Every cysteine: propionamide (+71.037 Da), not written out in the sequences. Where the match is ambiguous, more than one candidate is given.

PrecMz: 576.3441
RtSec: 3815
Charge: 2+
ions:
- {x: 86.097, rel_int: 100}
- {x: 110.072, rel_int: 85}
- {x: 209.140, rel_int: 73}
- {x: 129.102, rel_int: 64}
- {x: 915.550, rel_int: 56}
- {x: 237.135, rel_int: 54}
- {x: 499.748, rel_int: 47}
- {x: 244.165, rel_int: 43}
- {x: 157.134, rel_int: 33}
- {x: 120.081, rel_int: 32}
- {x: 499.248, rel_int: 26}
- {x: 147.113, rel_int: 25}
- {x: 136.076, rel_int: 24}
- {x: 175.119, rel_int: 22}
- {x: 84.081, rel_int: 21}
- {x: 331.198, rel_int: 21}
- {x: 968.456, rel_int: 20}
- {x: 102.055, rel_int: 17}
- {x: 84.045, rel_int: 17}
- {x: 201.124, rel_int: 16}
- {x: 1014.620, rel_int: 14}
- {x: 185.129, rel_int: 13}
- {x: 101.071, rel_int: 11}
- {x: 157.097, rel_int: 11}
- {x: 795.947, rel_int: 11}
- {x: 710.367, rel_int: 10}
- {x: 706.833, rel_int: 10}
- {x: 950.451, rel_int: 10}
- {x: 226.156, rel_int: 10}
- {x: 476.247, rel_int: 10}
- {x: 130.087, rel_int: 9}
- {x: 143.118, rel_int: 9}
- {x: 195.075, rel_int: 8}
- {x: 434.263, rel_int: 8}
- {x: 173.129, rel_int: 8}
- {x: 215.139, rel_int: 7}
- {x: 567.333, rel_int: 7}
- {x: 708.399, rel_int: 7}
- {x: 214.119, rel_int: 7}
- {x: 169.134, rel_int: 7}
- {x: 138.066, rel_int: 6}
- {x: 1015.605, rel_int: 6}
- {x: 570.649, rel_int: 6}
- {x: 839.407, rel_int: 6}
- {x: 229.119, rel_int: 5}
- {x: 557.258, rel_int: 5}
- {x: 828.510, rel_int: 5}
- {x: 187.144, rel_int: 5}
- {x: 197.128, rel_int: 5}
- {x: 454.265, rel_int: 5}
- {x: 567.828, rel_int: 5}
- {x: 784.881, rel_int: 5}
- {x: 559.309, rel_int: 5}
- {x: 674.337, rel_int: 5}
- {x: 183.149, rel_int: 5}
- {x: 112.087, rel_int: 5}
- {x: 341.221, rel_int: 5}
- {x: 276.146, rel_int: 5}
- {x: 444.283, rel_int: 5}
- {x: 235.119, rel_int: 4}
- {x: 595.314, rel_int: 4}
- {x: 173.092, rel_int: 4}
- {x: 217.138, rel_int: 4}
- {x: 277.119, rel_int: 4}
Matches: {"HVSGITLLSPK": "99%"}
Mods: none | Precursor mass error: +2.3 ppm | Neutral mass: 1150.674 Da | Residues the ladder does not order: G4-T6
Explained peaks:
* 84.081 = imm K-NH3
* 86.097 = imm L/I
* 110.072 = imm H
* 129.102 = y1-H2O
* 130.087 = y1-NH3
* 147.113 = y1
* 173.129 = int LS-CO
* 187.144 = int IT-CO
* 197.128 = int IT-H2O
* 201.124 = int LS
* 209.140 = a2
* 215.139 = int IT
* 226.156 = y2-H2O
* 237.135 = b2
* 244.165 = y2
* 331.198 = y3
* 444.283 = y4
* 567.333 = parent-H2O^2
* 567.828 = parent-NH3^2
* 595.314 = b6
* 708.399 = b7
* 828.510 = y8
* 915.550 = y9
* 1014.620 = y10

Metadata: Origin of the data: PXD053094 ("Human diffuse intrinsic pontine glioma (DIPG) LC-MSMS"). Taxonomy: Homo sapiens. Recorded for this sample: material: anti-Flag immunoprecipitate from whole-cell lysate; extract: Flag affinity pull-down, SDS-PAGE gel bands. Protein cleavage by trypsin. Instrument: Q Exactive HF; fragmentation: HCD.